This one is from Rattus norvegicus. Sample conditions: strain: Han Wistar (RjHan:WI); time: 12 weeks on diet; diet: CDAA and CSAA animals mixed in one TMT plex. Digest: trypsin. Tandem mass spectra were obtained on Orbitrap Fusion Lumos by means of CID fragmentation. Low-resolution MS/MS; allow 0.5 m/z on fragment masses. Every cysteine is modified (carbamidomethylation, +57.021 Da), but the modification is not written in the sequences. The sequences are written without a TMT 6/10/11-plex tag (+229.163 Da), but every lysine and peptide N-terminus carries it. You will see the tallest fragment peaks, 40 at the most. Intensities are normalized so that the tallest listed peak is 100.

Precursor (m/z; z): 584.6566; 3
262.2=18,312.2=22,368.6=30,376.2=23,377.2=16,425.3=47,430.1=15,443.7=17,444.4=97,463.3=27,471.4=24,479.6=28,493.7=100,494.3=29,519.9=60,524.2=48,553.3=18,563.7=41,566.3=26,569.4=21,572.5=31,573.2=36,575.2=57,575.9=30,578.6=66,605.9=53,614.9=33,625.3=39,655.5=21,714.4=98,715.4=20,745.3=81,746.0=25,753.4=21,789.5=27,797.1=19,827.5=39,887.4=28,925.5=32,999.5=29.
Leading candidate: LQQDLGDQTVLHR, very high
Chemical formula: C72[13C]4H127N22[15N]O24 | Precursor mass error: -2.8 ppm | Share of listed intensity explained: 47% | Cleavages seen: 9 of 12 | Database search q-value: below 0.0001 | Taxon: Rattus norvegicus
Fragment assignments: 312.2 [y2 +HR], 425.3 [y3 +L], 524.2 [y4 +V], 625.3 [y5 +T], 753.4 [y6 +Q], 925.5 [y8 +GD], 463.3 [y8(2+)], 519.9 [y9(2+) +L], 471.4 [b2 +LQ], 714.4 [b4 +QD], 827.5 [b5 +L], 999.5 [b7 +GD], 614.9 [b9(2+) +QT], 789.5 [b12(2+) +VLH], 605.9 [b9-H2O(2+)], 655.5 [b10-H2O(2+)], 578.6 [precursor-H2O(3+)], 715.4 [b4 isotope]